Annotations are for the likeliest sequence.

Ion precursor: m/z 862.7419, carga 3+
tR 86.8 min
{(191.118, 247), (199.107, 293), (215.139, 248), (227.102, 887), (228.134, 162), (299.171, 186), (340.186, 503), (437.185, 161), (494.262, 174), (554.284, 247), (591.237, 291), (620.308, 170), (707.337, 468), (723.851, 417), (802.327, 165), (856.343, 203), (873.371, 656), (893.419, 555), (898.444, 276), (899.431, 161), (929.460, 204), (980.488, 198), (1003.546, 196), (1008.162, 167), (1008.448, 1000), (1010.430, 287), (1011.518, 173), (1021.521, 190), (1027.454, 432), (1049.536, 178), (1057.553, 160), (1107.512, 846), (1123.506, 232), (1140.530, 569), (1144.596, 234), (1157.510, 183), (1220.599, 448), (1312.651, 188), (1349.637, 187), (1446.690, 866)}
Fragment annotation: [(1008.448, "y8"), (227.102, "internal-PE"), (1446.690, "y12"), (1107.512, "y9"), (873.371, "b8"), (1140.530, "b11"), (893.419, "y7"), (340.186, "internal-LPE"), (707.337, "y6"), (1220.599, "y10"), (1027.454, "b10"), (723.851, "y12^2+"), (199.107, "internal-TP"), (591.237, "b5"), (1010.430, "b10-NH3"), (554.284, "internal-PEIVD"), (1123.506, "b11-NH3"), (856.343, "b8-NH3"), (1349.637, "y11"), (494.262, "internal-PGLPE"), (620.308, "y5"), (802.327, "b7")]
Best match: NPYDTPNAPGLPEIVDWSENMVK (confidence 0.98)
PTMs: none
Precursor error: -2.7 ppm
Bonds covered: 12 of 22
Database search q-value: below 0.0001
Neutral mass: 2585.204 Da

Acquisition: Organism: Nasonia vitripennis. The digestion used trypsin. Note that the instrument was Q Exactive HF.